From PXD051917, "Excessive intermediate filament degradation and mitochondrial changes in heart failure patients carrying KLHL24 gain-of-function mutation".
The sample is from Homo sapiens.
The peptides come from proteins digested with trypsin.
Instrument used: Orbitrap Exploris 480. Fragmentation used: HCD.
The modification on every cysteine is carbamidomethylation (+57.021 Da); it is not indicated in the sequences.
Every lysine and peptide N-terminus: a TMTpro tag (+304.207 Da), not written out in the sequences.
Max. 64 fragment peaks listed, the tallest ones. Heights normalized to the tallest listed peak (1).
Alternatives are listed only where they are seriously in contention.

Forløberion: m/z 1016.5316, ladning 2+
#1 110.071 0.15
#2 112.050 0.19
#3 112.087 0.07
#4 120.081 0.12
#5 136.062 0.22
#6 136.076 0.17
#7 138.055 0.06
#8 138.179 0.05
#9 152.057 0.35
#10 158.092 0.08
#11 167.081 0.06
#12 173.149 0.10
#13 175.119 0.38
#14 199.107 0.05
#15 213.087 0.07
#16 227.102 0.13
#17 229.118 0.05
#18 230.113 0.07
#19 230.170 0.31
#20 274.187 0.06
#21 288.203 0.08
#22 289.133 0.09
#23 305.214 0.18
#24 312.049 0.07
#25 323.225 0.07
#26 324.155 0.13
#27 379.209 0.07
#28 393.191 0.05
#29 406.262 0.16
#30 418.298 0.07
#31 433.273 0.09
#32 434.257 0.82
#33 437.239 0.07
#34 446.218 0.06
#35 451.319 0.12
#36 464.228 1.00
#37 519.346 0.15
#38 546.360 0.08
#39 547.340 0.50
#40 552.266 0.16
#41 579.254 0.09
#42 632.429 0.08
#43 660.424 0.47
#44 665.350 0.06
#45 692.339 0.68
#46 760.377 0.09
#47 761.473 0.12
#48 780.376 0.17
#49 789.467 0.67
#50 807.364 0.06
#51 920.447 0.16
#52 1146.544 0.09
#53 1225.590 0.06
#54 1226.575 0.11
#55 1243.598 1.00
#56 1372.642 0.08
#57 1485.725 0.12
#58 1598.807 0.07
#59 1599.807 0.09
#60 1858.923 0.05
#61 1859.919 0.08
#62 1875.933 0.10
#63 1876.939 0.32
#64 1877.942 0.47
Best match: EILEPPEIDLDASMR - secure, 99%
Calculated mass: 2031.0519 Da; Precursor mass error: -1.6 ppm; Explained intensity: 68%; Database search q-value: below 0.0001; From protein: Titin (TTN, Q8WZ42); Species: Homo sapiens; Observed mass: 2031.049 Da
Interpreted peaks: 112.087 immonium R-NH3; 158.092 y1-NH3+; 175.119 y1+; 199.107 int EP-CO; 227.102 int EP; 229.118 int ID; 289.133 y2-NH3+; 305.214 cleaved tag; 324.155 int EPP; 393.191 y3+; 406.262 a1+; 434.257 b1+; 437.239 int LEPP; 446.218 y4-H2O+; 464.228 y4+; 519.346 a2+; 547.340 b2+; 552.266 int PPEID; 579.254 y5+; 632.429 a3+; 660.424 b3+; 665.350 int PPEIDL; 692.339 y6+; 761.473 a4+; 789.467 b4+; 807.364 y7+; 920.447 y8+; 1146.544 y10+; 1225.590 y11-H2O+; 1226.575 y11-NH3+; 1243.598 y11+; 1372.642 y12+; 1485.725 y13+; 1598.807 y14+; 1599.807 y14+ iso1